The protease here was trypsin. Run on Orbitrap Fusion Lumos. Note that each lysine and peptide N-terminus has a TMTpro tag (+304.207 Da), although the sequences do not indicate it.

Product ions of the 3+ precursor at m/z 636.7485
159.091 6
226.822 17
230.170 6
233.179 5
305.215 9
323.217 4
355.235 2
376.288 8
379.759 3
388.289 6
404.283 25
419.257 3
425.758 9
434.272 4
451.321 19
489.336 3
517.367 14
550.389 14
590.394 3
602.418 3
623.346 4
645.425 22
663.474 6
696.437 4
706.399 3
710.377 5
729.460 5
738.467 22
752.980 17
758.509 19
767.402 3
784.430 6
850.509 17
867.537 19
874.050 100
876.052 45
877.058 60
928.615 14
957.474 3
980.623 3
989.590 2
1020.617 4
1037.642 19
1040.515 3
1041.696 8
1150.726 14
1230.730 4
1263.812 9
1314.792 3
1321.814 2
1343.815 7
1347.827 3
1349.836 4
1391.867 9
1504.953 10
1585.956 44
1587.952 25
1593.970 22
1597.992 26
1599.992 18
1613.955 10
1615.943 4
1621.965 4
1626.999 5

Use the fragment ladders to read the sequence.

Since the precursor at m/z 636.7485 has charge 3+, its neutral mass is 1907.224 Da.

y ions in order from the C-terminus, measured from water plus a proton (19.018):
y1 451.321: +432.303 = K(+304.21)
y? 867.537: +416.216 = residues not identified by this step
y? 980.623: +113.086 = L/I
y? 1037.642: +57.019 = G
y? 1150.726: +113.084 = L/I
y? 1263.812: +113.086 = L/I
y? 1391.867: +128.055 = Q
y? 1504.953: +113.086 = L/I
From the final y ion to the whole peptide (MH+): 403.28 = V with the terminal +304.21

b ions, from the N-terminus, starting at a proton (1.007):
b1 404.283: +403.276 = V with the terminal +304.21
b2 517.367: +113.084 = L/I
b3 645.425: +128.058 = Q
b4 758.509: +113.084 = L/I
b6 928.615: +170.106 = a gap that may be A + V, or G + L/I (this step gives no order)
b7 1041.696: +113.081 = L/I

Result: VLQLLGL[416.216]K, incomplete where a mass is shown. I and L are not distinguished.

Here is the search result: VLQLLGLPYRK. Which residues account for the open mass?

The gap of 416.216 is PYR, calculated 416.217.
Its calculated mass is 1907.222 Da, and the precursor gives 1907.224.

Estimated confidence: high, 99%
Peaks accounted for:
| m/z | ion |
|---|---|
| 305.215 | tag ion |
| 355.235 | internal LQL |
| 376.288 | a1 |
| 404.283 | b1 |
| 425.758 | y4-NH3++ |
| 434.272 | y4++ |
| 451.321 | y1 |
| 517.367 | b2 |
| 590.394 | y2-NH3 |
| 645.425 | b3 |
| 696.437 | y9++ |
| 729.460 | b10++ |
| 752.980 | y10++ |
| 758.509 | b4 |
| 850.509 | y4-NH3 |
| 867.537 | y4 |
| 928.615 | b6 |
| 980.623 | y5 |
| 1020.617 | y6-NH3 |
| 1037.642 | y6 |
| 1041.696 | b7 |
| 1150.726 | y7 |
| 1263.812 | y8 |
| 1391.867 | y9 |
| 1504.953 | y10 |